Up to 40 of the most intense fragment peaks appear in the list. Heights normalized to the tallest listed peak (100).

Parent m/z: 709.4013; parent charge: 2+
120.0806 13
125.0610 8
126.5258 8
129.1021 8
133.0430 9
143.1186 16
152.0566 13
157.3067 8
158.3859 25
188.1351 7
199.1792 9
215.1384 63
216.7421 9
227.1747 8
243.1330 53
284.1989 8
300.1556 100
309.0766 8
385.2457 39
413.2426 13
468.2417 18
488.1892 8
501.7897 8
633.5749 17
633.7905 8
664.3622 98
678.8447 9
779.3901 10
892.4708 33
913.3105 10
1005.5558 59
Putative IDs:
1. LEGILLDPVYTGK | almost certain
Theoretical neutral mass: 1416.7864 Da
Precursor error: +1.1 ppm
Matched intensity: 73%
Cleavages seen: 7 of 12
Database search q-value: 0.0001
Protein match: D-cysteine desulfhydrase (dcyD, Q8XBC7)
Protein positions: 278-290
Protein's organism: Escherichia coli
What each peak is: 129.1021 = y(1)-H2O, 199.1792 = internal-IL-CO, 215.1384 = a(2), 227.1747 = internal-IL, 243.1330 = b(2), 300.1556 = b(3), 385.2457 = a(4), 413.2426 = b(4), 468.2417 = y(4), 664.3622 = y(6), 779.3901 = y(7), 892.4708 = y(8), 1005.5558 = y(9)

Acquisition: Sample from Escherichia coli. The sample: strain: chi1488 (minicell-producing); material: minicells (cell poles); extract: anti-GFP pull-down of MS2-GFP-bound RNA, on-bead tryptic digest. The proteins were cleaved with trypsin. Tandem mass spectra were obtained on Q Exactive Plus. The software merged each recognised isotope cluster into one peak at charge 1.